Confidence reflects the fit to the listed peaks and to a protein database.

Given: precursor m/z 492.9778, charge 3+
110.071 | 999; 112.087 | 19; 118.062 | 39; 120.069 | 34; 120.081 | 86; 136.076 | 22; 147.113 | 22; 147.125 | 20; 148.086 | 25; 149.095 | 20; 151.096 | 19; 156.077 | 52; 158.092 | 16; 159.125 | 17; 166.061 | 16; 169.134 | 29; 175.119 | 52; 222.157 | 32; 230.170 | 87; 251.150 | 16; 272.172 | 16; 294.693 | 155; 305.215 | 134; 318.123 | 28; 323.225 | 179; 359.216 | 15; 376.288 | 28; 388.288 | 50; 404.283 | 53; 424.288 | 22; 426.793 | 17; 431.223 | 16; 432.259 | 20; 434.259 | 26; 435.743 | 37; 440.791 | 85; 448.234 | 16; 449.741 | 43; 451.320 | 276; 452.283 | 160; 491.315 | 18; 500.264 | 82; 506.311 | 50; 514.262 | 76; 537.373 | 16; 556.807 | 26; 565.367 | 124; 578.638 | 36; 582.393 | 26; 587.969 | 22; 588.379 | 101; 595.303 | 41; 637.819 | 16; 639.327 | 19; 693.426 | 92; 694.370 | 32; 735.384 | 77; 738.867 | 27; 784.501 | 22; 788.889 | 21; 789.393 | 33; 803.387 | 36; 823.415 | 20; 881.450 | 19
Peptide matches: {"[TMTpro]-FLQPVHK[TMTpro]": "strong"}
Formula: C58[13C]14H115N13[15N]4O15; Calculated mass: 1475.9110 Da; Matched intensity: 54%; Cleavages seen: 5 of 6; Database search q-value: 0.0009; From protein: Protein transport protein Sec23B (SEC23B, Q15437); Protein positions: 231-237; Protein's organism: Homo sapiens; Order not shown by the fragments: P4-V5
Assigned peaks:
y1 +K[TMTpro]	451.320
y2 +H	588.379
y2²⁺	294.693
y4 +PV	784.501
b1 +[TMTpro]-F	452.283
b2 +L	565.367
b3 +Q	693.426
a1	424.288
a2	537.373
immonium H	110.071
immonium F	120.081
tag ion	305.215

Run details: Taxonomy: Homo sapiens. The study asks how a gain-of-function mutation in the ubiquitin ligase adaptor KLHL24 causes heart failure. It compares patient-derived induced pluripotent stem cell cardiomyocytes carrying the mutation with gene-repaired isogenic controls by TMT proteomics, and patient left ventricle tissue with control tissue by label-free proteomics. Digest: trypsin. MS instrument: Orbitrap Exploris 480 | fragmentation: HCD.